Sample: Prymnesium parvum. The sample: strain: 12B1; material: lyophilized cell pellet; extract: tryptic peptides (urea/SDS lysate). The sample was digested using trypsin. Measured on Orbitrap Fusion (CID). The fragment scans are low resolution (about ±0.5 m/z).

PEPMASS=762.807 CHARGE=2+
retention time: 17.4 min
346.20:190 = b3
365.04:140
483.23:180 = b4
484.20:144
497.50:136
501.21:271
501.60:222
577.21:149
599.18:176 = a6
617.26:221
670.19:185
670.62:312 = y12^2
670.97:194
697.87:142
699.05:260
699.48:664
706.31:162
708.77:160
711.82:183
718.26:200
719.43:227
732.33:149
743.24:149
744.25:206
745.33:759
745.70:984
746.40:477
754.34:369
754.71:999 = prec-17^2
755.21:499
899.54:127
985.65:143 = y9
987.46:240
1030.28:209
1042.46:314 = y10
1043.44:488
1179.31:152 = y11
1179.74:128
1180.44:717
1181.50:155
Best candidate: NAC[+57.0215]HGSDSAESYAR 0.90
Molecular formula: C59H89N21O25S | Calculated monoisotopic mass: 1523.6059 Da | Explained intensity: 21% | Bonds covered: 4 of 13 | Measured neutral mass: 1523.599 Da | Order not fixed by the main ion series: N1-A2, S6-R14